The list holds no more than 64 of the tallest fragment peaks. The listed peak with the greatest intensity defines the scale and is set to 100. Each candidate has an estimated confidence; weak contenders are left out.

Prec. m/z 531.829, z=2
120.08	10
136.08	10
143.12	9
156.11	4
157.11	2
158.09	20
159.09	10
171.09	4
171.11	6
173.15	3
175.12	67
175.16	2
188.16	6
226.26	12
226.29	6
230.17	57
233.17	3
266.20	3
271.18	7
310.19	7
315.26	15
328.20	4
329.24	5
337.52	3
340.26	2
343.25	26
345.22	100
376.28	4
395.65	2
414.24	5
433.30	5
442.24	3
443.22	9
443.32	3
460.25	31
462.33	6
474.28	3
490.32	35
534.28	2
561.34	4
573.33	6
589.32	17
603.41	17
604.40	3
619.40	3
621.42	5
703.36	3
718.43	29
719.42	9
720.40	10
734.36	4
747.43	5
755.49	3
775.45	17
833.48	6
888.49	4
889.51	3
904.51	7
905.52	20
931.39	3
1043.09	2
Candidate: (+229.16)-LFIN(+0.98)GLR - 85%; or (+229.16)-LFLN(+0.98)GLR - 15%
Elemental formula: C47[13C]4H84N11[15N]O12 | Explained intensity: 70% | Bond coverage: 6 of 6 | Observed mass: 1061.643 Da | Order not shown by the fragments: none
Fragment ions (best match): 175.12 is y1, 345.22 is y3, 460.25 is y4, 573.33 is y5, 720.40 is y6, 343.25 is b1, 490.32 is b2, 603.41 is b3, 718.43 is b4, 775.45 is b5, 157.11 is y1-H2O, 158.09 is y1-NH3, 271.18 is y2-NH3, 328.20 is y3-NH3, 442.24 is y4-H2O, 443.22 is y4-NH3, 315.26 is a1, 462.33 is a2, 143.12 is int(GL-CO), 171.11 is int(GL), 120.08 is immonium F, 230.17 is cleaved tag

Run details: The analysed material came from Homo sapiens. Protein digestion was performed with trypsin. These are HCD spectra acquired on Orbitrap Fusion.